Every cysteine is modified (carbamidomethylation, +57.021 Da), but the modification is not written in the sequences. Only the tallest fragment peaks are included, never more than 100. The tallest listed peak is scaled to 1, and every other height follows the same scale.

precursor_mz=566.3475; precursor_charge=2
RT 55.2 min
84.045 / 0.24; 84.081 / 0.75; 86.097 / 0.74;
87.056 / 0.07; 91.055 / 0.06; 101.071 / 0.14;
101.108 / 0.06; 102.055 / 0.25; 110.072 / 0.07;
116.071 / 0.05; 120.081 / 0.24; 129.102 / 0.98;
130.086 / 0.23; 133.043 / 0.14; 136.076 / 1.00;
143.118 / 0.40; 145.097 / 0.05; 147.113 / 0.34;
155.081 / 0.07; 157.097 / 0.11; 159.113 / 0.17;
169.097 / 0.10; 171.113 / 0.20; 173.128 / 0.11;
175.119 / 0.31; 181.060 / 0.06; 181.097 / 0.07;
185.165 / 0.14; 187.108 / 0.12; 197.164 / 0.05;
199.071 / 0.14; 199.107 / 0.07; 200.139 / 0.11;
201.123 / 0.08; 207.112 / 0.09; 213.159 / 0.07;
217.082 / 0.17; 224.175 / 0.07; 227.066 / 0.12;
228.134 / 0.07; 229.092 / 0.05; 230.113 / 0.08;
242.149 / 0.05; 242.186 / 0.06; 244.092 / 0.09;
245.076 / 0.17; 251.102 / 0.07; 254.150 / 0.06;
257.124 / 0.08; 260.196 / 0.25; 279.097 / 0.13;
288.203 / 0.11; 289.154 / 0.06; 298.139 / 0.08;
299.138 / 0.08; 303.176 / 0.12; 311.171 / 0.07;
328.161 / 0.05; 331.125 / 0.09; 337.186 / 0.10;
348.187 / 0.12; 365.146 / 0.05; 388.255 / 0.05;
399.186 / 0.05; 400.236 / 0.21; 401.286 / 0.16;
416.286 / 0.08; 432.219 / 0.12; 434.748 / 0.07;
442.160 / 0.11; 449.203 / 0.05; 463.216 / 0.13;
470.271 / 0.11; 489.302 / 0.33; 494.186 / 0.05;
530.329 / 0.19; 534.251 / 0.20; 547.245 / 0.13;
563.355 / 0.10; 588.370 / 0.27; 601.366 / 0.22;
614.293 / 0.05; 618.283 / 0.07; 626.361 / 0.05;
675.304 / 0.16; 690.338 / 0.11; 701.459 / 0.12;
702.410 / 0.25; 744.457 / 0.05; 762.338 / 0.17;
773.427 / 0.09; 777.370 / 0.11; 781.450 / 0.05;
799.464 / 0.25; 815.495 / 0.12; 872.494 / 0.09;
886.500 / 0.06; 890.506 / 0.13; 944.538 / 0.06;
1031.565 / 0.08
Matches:
1. KINNVFGVIK (confidence 0.99)
Modified residues: none
Molecular formula: C53H90N14O13
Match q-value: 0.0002
Taxon: Dicentrarchus labrax
Observed mass: 1130.680 Da
Fragment matches: 84.081 = Imm-K-NH3; 86.097 = Imm-L/I; 87.056 = Imm-N; 101.108 = a1; 120.081 = Imm-F; 129.102 = y1-H2O; 130.086 = y1-NH3; 147.113 = y1; 224.175 = b2-H2O; 242.186 = b2; 260.196 = y2; 416.286 = y4; 470.271 = b4; 563.355 = y5; 773.427 = b7; 872.494 = b8; 890.506 = y8

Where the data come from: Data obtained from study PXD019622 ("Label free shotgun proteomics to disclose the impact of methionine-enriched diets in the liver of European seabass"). The analysed material came from Dicentrarchus labrax. Experimental condition: material: liver; time: 85 days of feeding. Digest: trypsin. Spectra from Q Exactive.